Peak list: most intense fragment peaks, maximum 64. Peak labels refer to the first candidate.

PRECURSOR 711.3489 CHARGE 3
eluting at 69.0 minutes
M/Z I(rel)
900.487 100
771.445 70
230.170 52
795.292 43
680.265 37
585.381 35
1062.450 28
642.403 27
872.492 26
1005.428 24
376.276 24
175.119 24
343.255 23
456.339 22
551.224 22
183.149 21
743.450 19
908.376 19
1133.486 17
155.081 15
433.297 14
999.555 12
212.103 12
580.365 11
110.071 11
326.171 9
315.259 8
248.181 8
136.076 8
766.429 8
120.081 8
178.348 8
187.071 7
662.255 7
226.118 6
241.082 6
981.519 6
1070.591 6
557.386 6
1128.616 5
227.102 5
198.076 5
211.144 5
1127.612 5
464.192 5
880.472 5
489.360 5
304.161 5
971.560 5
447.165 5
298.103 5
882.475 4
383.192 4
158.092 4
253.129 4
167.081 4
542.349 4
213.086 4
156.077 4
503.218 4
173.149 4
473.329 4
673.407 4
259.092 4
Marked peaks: 155.081 is int. GP, 158.092 is y1-17, 175.119 is y1, 183.149 is int. PL-28, 187.071 is int. EG, 211.144 is int. PL, 226.118 is int. AGP, 230.170 is intact tag, 241.082 is int. EE-18, 259.092 is int. EE, 304.161 is y2, 315.259 is a1, 326.171 is int. PLD, 343.255 is b1, 383.192 is int. GPLD, 447.165 is y3-17, 456.339 is b2, 464.192 is y3, 503.218 is y8^2+, 551.224 is y4, 557.386 is a3, 585.381 is b3, 642.403 is b4, 662.255 is y5-18, 680.265 is y5, 743.450 is a5, 771.445 is b5, 795.292 is y6, 872.492 is a6, 882.475 is b6-18, 900.487 is b6, 908.376 is y7, 971.560 is a7, 999.555 is b7, 1005.428 is y8, 1062.450 is y9, 1070.591 is b8, 1127.612 is b9, 1128.616 is b9 isotope, 1133.486 is y10
Best hit: [TMT6plex]-LLEGEEVAGPLDESC[Carbamidomethyl]ER [99%]
Formula: C86[13C]4H147N22[15N]O34S
Mass error: -2.7 ppm
Explained intensity: 81%
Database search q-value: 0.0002
Order not fixed by the main ion series: none

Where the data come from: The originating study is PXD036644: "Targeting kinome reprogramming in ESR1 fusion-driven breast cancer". The study covers Homo sapiens and Mus musculus. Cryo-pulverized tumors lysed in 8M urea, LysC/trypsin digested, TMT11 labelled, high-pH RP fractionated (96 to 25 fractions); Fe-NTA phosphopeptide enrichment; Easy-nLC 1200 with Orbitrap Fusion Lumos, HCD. Sample details: material: patient-derived xenograft tumor; clinical group: ER-positive breast cancer; fraction: 05. Proteolysis: trypsin. Precursor fragmentation: HCD.